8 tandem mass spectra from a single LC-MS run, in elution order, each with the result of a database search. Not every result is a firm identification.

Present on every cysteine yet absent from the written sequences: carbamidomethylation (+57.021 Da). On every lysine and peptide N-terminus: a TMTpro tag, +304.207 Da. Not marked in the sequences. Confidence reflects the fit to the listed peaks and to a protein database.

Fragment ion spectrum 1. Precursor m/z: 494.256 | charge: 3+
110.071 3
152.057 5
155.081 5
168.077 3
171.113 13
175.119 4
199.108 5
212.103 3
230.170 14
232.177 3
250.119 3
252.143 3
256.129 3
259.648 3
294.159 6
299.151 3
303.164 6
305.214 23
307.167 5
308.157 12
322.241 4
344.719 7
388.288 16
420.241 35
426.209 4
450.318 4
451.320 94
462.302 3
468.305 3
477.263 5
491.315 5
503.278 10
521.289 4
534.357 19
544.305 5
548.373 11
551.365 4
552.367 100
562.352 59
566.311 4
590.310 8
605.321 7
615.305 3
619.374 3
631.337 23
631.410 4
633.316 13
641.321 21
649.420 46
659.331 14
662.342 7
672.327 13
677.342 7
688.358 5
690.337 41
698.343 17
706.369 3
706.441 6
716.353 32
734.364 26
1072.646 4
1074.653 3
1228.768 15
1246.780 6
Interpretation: DTS(+79.97)SGPTK (low) or DTSS(+79.97)GPTK (very low)
Peak identities (first sequence):
110.071 3 ?
152.057 5 ?
155.081 5 internal GP
168.077 3 ?
171.113 13 internal PT-CO
175.119 4 ?
199.108 5 internal PT
212.103 3 ?
230.170 14 ?
232.177 3 ?
250.119 3 ?
252.143 3 ?
256.129 3 internal GPT
259.648 3 ?
294.159 6 ?
299.151 3 ?
303.164 6 ?
305.214 23 cleaved tag
307.167 5 ?
308.157 12 ?
322.241 4 ?
344.719 7 y4-H2O 2+
388.288 16 ?
420.241 35 b1
426.209 4 ?
450.318 4 ?
451.320 94 y1
462.302 3 ?
468.305 3 ?
477.263 5 ?
491.315 5 ?
503.278 10 b2-H2O
521.289 4 b2
534.357 19 y2-H2O
544.305 5 ?
548.373 11 ?
551.365 4 ?
552.367 100 y2
562.352 59 ?
566.311 4 ?
590.310 8 b3-H3PO4
605.321 7 ?
615.305 3 ?
619.374 3 ?
631.337 23 ?
631.410 4 y3-H2O
633.316 13 ?
641.321 21 ?
649.420 46 y3
659.331 14 ?
662.342 7 ?
672.327 13 ?
677.342 7 b4-H3PO4
688.358 5 ?
690.337 41 ?
698.343 17 ?
706.369 3 ?
706.441 6 y4
716.353 32 ?
734.364 26 b5-H3PO4
1072.646 4 ?
1074.653 3 ?
1228.768 15 ?
1246.780 6 ?

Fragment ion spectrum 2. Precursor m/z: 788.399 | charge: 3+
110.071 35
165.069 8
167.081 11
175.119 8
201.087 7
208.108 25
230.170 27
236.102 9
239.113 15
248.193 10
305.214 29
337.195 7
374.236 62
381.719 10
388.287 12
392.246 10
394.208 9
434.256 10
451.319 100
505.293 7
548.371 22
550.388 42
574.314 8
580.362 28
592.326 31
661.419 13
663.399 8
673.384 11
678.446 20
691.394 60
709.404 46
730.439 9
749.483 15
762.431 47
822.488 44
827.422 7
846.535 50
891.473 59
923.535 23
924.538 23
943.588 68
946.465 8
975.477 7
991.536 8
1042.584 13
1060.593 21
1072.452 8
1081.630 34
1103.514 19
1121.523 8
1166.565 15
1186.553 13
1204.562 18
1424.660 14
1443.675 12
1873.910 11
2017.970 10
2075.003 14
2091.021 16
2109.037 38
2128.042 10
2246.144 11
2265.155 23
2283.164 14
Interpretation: EASVAEM(+15.99)QSS(+79.97)PPAQVK (high) or EASVAEM(+15.99)QS(+79.97)SPPAQVK (very low)
Peak identities (first sequence):
110.071 35 ?
165.069 8 ?
167.081 11 ?
175.119 8 ?
201.087 7 internal AE
208.108 25 ?
230.170 27 ?
236.102 9 ?
239.113 15 ?
248.193 10 ?
305.214 29 cleaved tag
337.195 7 ?
374.236 62 ?
381.719 10 ?
388.287 12 ?
392.246 10 ?
394.208 9 internal PPAQ
434.256 10 b1
451.319 100 y1
505.293 7 b2
548.371 22 ?
550.388 42 y2
574.314 8 b3-H2O
580.362 28 ?
592.326 31 b3
661.419 13 y3-NH3
663.399 8 a4
673.384 11 b4-H2O
678.446 20 y3
691.394 60 b4
709.404 46 ?
730.439 9 ?
749.483 15 y4
762.431 47 b5
822.488 44 ?
827.422 7 ?
846.535 50 y5
891.473 59 b6
923.535 23 ?
924.538 23 ?
943.588 68 y6
946.465 8 ?
975.477 7 ?
991.536 8 ?
1042.584 13 ?
1060.593 21 ?
1072.452 8 ?
1081.630 34 ?
1103.514 19 ?
1121.523 8 ?
1166.565 15 b8
1186.553 13 ?
1204.562 18 ?
1424.660 14 ?
1443.675 12 ?
1873.910 11 ?
2017.970 10 ?
2075.003 14 ?
2091.021 16 ?
2109.037 38 ?
2128.042 10 ?
2246.144 11 ?
2265.155 23 ?
2283.164 14 ?

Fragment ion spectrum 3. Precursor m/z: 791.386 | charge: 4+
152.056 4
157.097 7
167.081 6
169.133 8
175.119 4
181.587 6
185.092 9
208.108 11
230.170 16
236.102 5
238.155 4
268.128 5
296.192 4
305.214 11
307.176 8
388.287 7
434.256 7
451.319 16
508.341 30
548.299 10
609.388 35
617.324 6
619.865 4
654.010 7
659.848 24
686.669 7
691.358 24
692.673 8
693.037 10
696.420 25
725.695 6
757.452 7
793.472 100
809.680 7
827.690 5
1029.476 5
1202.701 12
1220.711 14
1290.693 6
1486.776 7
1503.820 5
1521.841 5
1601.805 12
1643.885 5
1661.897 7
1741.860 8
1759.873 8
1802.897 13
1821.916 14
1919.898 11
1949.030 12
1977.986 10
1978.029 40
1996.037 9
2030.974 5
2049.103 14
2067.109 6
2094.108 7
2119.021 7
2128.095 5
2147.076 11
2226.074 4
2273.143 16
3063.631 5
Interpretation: ESTS(+79.97)PKPADSACSS(+79.97)PVPSTGK (low) or ES(+79.97)TSPKPADSACSS(+79.97)PVPSTGK (very low) or EST(+79.97)SPKPADSACSS(+79.97)PVPSTGK (very low) or ESTS(+79.97)PKPADSACS(+79.97)SPVPSTGK (very low)
Peak identities (first sequence):
152.056 4 ?
157.097 7 internal PS-CO
167.081 6 internal PS-H2O
169.133 8 ?
175.119 4 ?
181.587 6 ?
185.092 9 internal PS
208.108 11 ?
230.170 16 ?
236.102 5 ?
238.155 4 ?
268.128 5 ?
296.192 4 y3-H2O 2+
305.214 11 cleaved tag
307.176 8 ?
388.287 7 ?
434.256 7 b1
451.319 16 y1
508.341 30 y2
548.299 10 ?
609.388 35 y3
617.324 6 ?
619.865 4 ?
654.010 7 ?
659.848 24 b6 2+
686.669 7 ?
691.358 24 b4-H3PO4
692.673 8 ?
693.037 10 ?
696.420 25 y4
725.695 6 ?
757.452 7 ?
793.472 100 y5
809.680 7 ?
827.690 5 ?
1029.476 5 ?
1202.701 12 ?
1220.711 14 b6-H3PO4
1290.693 6 ?
1486.776 7 b8
1503.820 5 b9-H3PO4
1521.841 5 ?
1601.805 12 b9
1643.885 5 ?
1661.897 7 b11-H3PO4
1741.860 8 b11-H2O
1759.873 8 b11
1802.897 13 ?
1821.916 14 b12-H3PO4
1919.898 11 b12
1949.030 12 ?
1977.986 10 ?
1978.029 40 ?
1996.037 9 ?
2030.974 5 ?
2049.103 14 ?
2067.109 6 ?
2094.108 7 ?
2119.021 7 ?
2128.095 5 ?
2147.076 11 ?
2226.074 4 ?
2273.143 16 ?
3063.631 5 ?

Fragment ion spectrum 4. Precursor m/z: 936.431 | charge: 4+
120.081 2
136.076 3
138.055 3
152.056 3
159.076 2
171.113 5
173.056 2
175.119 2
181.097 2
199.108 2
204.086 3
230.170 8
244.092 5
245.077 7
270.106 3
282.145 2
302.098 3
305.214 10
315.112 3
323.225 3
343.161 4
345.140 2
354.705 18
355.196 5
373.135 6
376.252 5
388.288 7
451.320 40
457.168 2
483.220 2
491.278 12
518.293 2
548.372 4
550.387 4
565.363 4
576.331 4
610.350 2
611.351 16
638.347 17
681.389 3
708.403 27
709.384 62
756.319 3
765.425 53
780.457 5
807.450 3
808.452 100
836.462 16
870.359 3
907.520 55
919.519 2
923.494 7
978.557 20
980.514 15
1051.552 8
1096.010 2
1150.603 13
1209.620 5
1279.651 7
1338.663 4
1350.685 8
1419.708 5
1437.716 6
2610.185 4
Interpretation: ADFAVVAGDEASPTTGGS(+79.97)SGENEGTAGSAGPCK (very low) or ADFAVVAGDEASPTTGGSS(+79.97)GENEGTAGSAGPCK (very low) or ADFAVVAGDEASPT(+79.97)TGGSSGENEGTAGSAGPCK (very low) or ADFAVVAGDEASPTT(+79.97)GGSSGENEGTAGSAGPCK (very low)
Peak identities (first sequence):
120.081 2 imm. F
136.076 3 ?
138.055 3 ?
152.056 3 ?
159.076 2 internal AS
171.113 5 internal AV
173.056 2 internal GD
175.119 2 ?
181.097 2 internal PT-H2O
199.108 2 internal PT
204.086 3 ?
230.170 8 ?
244.092 5 internal EN
245.077 7 internal DE
270.106 3 ?
282.145 2 ?
302.098 3 internal GDE
305.214 10 cleaved tag
315.112 3 internal GPC
323.225 3 ?
343.161 4 internal VAGD
345.140 2 ?
354.705 18 y3 2+
355.196 5 ?
373.135 6 internal ENE
376.252 5 b1
388.288 7 ?
451.320 40 y1
457.168 2 ?
483.220 2 ?
491.278 12 b2
518.293 2 ?
548.372 4 ?
550.387 4 ?
565.363 4 ?
576.331 4 ?
610.350 2 a3
611.351 16 y2
638.347 17 b3
681.389 3 a4
708.403 27 y3
709.384 62 b4
756.319 3 ?
765.425 53 y4
780.457 5 a5
807.450 3 ?
808.452 100 b5
836.462 16 y5
870.359 3 ?
907.520 55 b6
919.519 2 ?
923.494 7 y6
978.557 20 b7
980.514 15 y7
1051.552 8 y8
1096.010 2 ?
1150.603 13 b9
1209.620 5 y10
1279.651 7 b10
1338.663 4 y11
1350.685 8 b11
1419.708 5 b12-H2O
1437.716 6 b12
2610.185 4 ?

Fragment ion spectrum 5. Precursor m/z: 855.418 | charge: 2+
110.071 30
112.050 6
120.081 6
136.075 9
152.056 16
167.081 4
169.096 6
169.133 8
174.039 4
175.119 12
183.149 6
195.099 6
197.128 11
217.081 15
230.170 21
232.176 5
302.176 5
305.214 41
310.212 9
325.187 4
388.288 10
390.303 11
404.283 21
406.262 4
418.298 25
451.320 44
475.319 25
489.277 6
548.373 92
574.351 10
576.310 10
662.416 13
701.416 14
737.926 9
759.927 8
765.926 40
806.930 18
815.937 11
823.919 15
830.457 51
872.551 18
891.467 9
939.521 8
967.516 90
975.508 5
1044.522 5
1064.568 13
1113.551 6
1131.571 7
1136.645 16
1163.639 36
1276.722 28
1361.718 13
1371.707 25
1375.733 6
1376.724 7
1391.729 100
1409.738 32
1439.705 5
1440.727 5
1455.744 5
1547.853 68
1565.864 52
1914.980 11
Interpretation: LSS(+79.97)M(+15.99)AMISGLSGR (low) or LS(+79.97)SM(+15.99)AMISGLSGR (very low)
Peak identities (first sequence):
110.071 30 ?
112.050 6 ?
120.081 6 ?
136.075 9 ?
152.056 16 ?
167.081 4 ?
169.096 6 ?
169.133 8 ?
174.039 4 ?
175.119 12 y1
183.149 6 ?
195.099 6 ?
197.128 11 ?
217.081 15 ?
230.170 21 ?
232.176 5 ?
302.176 5 ?
305.214 41 cleaved tag
310.212 9 ?
325.187 4 ?
388.288 10 ?
390.303 11 a1
404.283 21 ?
406.262 4 ?
418.298 25 b1
451.320 44 ?
475.319 25 ?
489.277 6 y5
548.373 92 ?
574.351 10 b3-H3PO4
576.310 10 y6
662.416 13 ?
701.416 14 ?
737.926 9 ?
759.927 8 ?
765.926 40 ?
806.930 18 ?
815.937 11 ?
823.919 15 ?
830.457 51 ?
872.551 18 ?
891.467 9 y9
939.521 8 ?
967.516 90 ?
975.508 5 ?
1044.522 5 ?
1064.568 13 ?
1113.551 6 ?
1131.571 7 ?
1136.645 16 ?
1163.639 36 ?
1276.722 28 ?
1361.718 13 ?
1371.707 25 ?
1375.733 6 ?
1376.724 7 ?
1391.729 100 ?
1409.738 32 ?
1439.705 5 ?
1440.727 5 ?
1455.744 5 ?
1547.853 68 ?
1565.864 52 ?
1914.980 11 ?
Likely co-fragmented peptide: VAPEEHPVLLTEAPLNPK, 3+, precursor 854.83. Ions: y1 451.32, b2 475.32, y2 548.37, y3 662.42, b4 701.42, b5 830.46, y5 872.55, b6 967.52, b7 1064.57, b8 1163.64, b9 1276.72

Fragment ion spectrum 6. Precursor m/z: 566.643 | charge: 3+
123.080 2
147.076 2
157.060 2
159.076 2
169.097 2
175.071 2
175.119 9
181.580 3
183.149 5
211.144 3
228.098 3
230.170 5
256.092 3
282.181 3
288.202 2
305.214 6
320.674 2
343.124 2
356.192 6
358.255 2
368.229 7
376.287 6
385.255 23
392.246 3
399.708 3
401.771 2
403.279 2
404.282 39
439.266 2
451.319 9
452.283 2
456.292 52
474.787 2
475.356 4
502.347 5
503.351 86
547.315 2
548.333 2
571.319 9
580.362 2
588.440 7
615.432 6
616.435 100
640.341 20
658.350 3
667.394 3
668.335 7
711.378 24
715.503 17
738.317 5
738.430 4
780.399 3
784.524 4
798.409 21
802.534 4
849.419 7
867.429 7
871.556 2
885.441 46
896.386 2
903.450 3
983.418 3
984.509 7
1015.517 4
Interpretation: VVLVSSAS(+79.97)DAPLR (very high)
Peak identities:
123.080 2 ?
147.076 2 internal SS-CO
157.060 2 internal SS-H2O
159.076 2 internal SA
169.097 2 internal AP
175.071 2 internal SS
175.119 9 y1
181.580 3 ?
183.149 5 internal PL-CO
211.144 3 internal PL
228.098 3 ?
230.170 5 ?
256.092 3 ?
282.181 3 internal APL
288.202 2 y2
305.214 6 cleaved tag
320.674 2 y6-H3PO4 2+
343.124 2 ?
356.192 6 y7-H3PO4 2+
358.255 2 ?
368.229 7 y3-NH3
376.287 6 a1
385.255 23 y3
392.246 3 ?
399.708 3 y8-H3PO4 2+
401.771 2 ?
403.279 2 ?
404.282 39 b1
439.266 2 y4-NH3
451.319 9 ?
452.283 2 ?
456.292 52 y4
474.787 2 ?
475.356 4 a2
502.347 5 ?
503.351 86 b2
547.315 2 ?
548.333 2 ?
571.319 9 y5
580.362 2 ?
588.440 7 a3
615.432 6 ?
616.435 100 b3
640.341 20 y6-H3PO4
658.350 3 ?
667.394 3 ?
668.335 7 ?
711.378 24 y7-H3PO4
715.503 17 b4
738.317 5 y6
738.430 4 ?
780.399 3 ?
784.524 4 b5-H2O
798.409 21 y8-H3PO4
802.534 4 b5
849.419 7 ?
867.429 7 ?
871.556 2 b6-H2O
885.441 46 y9-H3PO4
896.386 2 y8
903.450 3 ?
983.418 3 y9
984.509 7 y10-H3PO4
1015.517 4 ?

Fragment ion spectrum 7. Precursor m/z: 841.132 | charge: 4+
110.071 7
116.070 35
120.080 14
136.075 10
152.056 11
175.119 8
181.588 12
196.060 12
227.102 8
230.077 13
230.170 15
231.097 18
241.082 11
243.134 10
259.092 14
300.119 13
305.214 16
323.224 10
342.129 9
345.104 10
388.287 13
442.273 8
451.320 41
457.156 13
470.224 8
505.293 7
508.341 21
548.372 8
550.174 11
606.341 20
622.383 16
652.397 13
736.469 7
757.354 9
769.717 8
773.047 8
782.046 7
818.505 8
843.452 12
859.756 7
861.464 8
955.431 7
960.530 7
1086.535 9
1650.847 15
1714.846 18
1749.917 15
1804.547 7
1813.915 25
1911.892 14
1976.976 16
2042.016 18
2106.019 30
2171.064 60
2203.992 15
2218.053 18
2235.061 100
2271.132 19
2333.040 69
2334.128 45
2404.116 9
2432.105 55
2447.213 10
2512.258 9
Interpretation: HNS(+79.97)M(+15.99)EDHKEVYEEVIEEVDNDP (high)
Peak identities:
110.071 7 imm. H
116.070 35 y1
120.080 14 ?
136.075 10 imm. Y
152.056 11 ?
175.119 8 ?
181.588 12 ?
196.060 12 ?
227.102 8 ?
230.077 13 internal DN
230.170 15 ?
231.097 18 y2
241.082 11 internal EE-H2O
243.134 10 internal IE
259.092 14 internal EE
300.119 13 ?
305.214 16 cleaved tag
323.224 10 ?
342.129 9 ?
345.104 10 internal DND
388.287 13 ?
442.273 8 b1
451.320 41 ?
457.156 13 ?
470.224 8 ?
505.293 7 ?
508.341 21 ?
548.372 8 ?
550.174 11 ?
606.341 20 ?
622.383 16 ?
652.397 13 ?
736.469 7 ?
757.354 9 ?
769.717 8 ?
773.047 8 ?
782.046 7 ?
818.505 8 ?
843.452 12 ?
859.756 7 ?
861.464 8 ?
955.431 7 ?
960.530 7 ?
1086.535 9 ?
1650.847 15 ?
1714.846 18 b9-H3PO4
1749.917 15 ?
1804.547 7 ?
1813.915 25 b10-H3PO4
1911.892 14 b10
1976.976 16 b11-H3PO4
2042.016 18 ?
2106.019 30 b12-H3PO4
2171.064 60 ?
2203.992 15 b12
2218.053 18 ?
2235.061 100 b13-H3PO4
2271.132 19 ?
2333.040 69 b13
2334.128 45 b14-H3PO4
2404.116 9 a14
2432.105 55 b14
2447.213 10 b15-H3PO4
2512.258 9 ?

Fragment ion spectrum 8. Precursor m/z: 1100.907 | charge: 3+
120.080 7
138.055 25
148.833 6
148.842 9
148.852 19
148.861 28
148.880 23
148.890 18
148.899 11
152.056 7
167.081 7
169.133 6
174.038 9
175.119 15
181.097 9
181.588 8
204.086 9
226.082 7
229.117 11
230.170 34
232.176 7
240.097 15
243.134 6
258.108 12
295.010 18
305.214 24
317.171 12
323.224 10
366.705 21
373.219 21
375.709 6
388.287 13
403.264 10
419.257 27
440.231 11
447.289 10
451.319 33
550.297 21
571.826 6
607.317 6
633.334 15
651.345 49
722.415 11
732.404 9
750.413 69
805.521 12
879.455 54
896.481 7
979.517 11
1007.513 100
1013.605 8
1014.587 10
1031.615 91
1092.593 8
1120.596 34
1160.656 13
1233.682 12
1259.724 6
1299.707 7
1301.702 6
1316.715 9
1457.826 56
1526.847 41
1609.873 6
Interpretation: NMTVEQLLTGSPTS(+79.97)PTVEPEKPTR (moderate) or NMTVEQLLTGS(+79.97)PTSPTVEPEKPTR (very low)
Peak identities (first sequence):
120.080 7 ?
138.055 25 ?
148.833 6 ?
148.842 9 ?
148.852 19 ?
148.861 28 ?
148.880 23 ?
148.890 18 ?
148.899 11 ?
152.056 7 ?
167.081 7 ?
169.133 6 ?
174.038 9 ?
175.119 15 y1
181.097 9 ?
181.588 8 ?
204.086 9 ?
226.082 7 ?
229.117 11 internal VE
230.170 34 ?
232.176 7 ?
240.097 15 internal EQ-H2O
243.134 6 ?
258.108 12 internal EQ
295.010 18 ?
305.214 24 cleaved tag
317.171 12 ?
323.224 10 ?
366.705 21 ?
373.219 21 y3
375.709 6 ?
388.287 13 ?
403.264 10 y4 2+
419.257 27 b1
440.231 11 ?
447.289 10 ?
451.319 33 ?
550.297 21 b2
571.826 6 y7-H2O 2+
607.317 6 ?
633.334 15 b3-H2O
651.345 49 b3
722.415 11 a4
732.404 9 b4-H2O
750.413 69 b4
805.521 12 y4
879.455 54 b5
896.481 7 ?
979.517 11 a6
1007.513 100 b6
1013.605 8 y6-H2O
1014.587 10 y6-NH3
1031.615 91 y6
1092.593 8 ?
1120.596 34 b7
1160.656 13 y7
1233.682 12 b8
1259.724 6 y8
1299.707 7 ?
1301.702 6 ?
1316.715 9 b9-H2O
1457.826 56 y10
1526.847 41 y11-H3PO4
1609.873 6 ?

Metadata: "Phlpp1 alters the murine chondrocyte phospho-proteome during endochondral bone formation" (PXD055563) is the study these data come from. The material is from Mus musculus. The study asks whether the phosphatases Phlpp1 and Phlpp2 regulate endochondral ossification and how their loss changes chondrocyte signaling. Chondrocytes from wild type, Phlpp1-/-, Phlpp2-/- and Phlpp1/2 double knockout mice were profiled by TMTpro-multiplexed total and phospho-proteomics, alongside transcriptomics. Experimental condition: material: chondrocytes; extract: phosphopeptide enriched (Fe-NTA); fraction: 03. Proteins were proteolysed with trypsin. Instrument used: Orbitrap Fusion Lumos.